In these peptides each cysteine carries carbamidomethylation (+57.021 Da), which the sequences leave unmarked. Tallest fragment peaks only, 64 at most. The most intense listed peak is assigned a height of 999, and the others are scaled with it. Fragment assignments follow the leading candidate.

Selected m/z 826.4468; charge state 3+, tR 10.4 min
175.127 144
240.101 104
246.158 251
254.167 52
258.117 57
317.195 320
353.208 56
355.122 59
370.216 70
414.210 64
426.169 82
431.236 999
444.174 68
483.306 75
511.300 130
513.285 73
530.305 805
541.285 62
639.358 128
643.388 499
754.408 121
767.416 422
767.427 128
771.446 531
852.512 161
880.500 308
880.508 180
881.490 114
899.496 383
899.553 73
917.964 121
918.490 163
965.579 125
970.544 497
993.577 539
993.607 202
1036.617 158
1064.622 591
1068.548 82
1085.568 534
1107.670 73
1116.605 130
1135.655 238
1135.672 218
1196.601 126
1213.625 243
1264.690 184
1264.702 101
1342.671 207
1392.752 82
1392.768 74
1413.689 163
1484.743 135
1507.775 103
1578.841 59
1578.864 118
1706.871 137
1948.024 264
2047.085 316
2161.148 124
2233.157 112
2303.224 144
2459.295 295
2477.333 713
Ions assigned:
246.158: y2 +AR
317.195: y3 +A
431.236: y4 +N
530.305: y5 +V
643.388: y6 +I
771.446: y7 +Q
899.496: y8 +Q
970.544: y9 +A
1085.568: y10 +D
1213.625: y11 +Q
1342.671: y12 +E
1413.689: y13 +A
1484.743: y14 +A
511.300: b5
639.358: b6 +Q
767.416: b7 +Q
880.500: b8 +L
993.577: b9 +L
1064.622: b10 +A
1135.655: b11 +A
1264.702: b12 +E
1392.752: b13 +Q
1507.775: b14 +D
754.408: b14(2+)
1578.841: b15 +A
1706.871: b16 +Q
917.964: b17(2+) +Q
1948.024: b18 +I
2047.085: b19 +V
2161.148: b20 +N
1116.605: b21(2+) +A
2303.224: b22 +A
414.210: y4-17
513.285: y5-17
1068.548: y10-17
1196.601: y11-17
483.306: a5
1107.670: a11
2477.333: parent
444.174: int(AEQD)
Top candidate: RPSGIQQLLAAEQDAQQIVNAAR [high, 99%]
Modifications: none
Elemental formula: C104H177N35O35
Calculated mass: 2476.3146 Da
Precursor mass error: +1.6 ppm
Bonds covered: 18 of 22
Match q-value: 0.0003
Order not shown by the fragments: R1-I5

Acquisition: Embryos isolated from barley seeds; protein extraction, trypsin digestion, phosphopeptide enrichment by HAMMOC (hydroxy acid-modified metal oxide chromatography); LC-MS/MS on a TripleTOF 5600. Experimental condition: organism: Hordeum vulgare; material: seed embryo; extract: phosphopeptide enrichment (HAMMOC). Cleaved with trypsin. Instrument = TripleTOF 5600.